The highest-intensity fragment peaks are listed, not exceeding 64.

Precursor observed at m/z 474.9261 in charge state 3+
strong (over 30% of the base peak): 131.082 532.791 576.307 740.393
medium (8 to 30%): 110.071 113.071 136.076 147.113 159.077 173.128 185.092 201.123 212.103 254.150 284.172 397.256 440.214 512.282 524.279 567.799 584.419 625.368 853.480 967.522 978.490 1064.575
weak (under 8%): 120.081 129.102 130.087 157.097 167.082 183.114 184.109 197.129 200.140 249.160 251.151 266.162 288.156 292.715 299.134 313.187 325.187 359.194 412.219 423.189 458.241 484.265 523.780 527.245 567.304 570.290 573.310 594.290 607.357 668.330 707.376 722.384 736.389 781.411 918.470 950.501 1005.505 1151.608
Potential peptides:
  ASLSPNLDLDLHK - very strong
Chemical formula: C62H103N17O21 | Calculated mass: 1421.7514 Da | Cleavages seen: 11 of 12 | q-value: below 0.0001 | Protein's organism: Cellulophaga lytica
Ions assigned: 532.79 is y9++, 576.31 is y10++, 740.39 is y6, 131.08 is a2, 173.13 is internal-SL-CO, 967.52 is y8, 853.48 is y7, 212.10 is internal-PN, 159.08 is b2, 625.37 is y5, 201.12 is internal-SL, 1064.58 is y9, 524.28 is y9-NH3++, 284.17 is y2, 397.26 is y3, 110.07 is immonium H, 512.28 is y4, 567.80 is y10-NH3++, 254.15 is b3-H2O, 147.11 is y1, 185.09 is internal-SP, 440.21 is internal-PNLD, 157.10 is internal-SP-CO, 567.30 is y10-H2O++, 668.33 is internal-PNLDLD, 325.19 is internal-PNL, 299.13 is internal-SPN, 129.10 is y1-H2O, 484.27 is y8++, 1151.61 is y10, 359.19 is b4, 950.50 is y8-NH3, 251.15 is internal-LH, 266.16 is y2-H2O, 130.09 is y1-NH3, 412.22 is internal-LSPN, 288.16 is internal-SLS, 722.38 is y6-H2O, 184.11 is internal-PN-CO, 570.29 is b6, 167.08 is internal-SP-H2O, 313.19 is y5++, 607.36 is y5-H2O, 183.11 is internal-SL-H2O

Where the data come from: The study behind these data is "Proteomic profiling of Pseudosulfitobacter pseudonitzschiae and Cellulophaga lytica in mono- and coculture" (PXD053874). Species listed for the study: Cellulophaga lytica and Pseudosulfitobacter pseudonitzschiae. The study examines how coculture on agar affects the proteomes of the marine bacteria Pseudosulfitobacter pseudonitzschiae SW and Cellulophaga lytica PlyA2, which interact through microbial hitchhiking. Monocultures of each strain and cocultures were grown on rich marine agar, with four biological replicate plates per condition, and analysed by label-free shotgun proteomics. Sample conditions: material: cells from agar colonies; medium: RMAR agar (1.2% agar). Protease used: trypsin. For these measurements the instrument was Orbitrap Exploris 480 and fragmentation was done by HCD.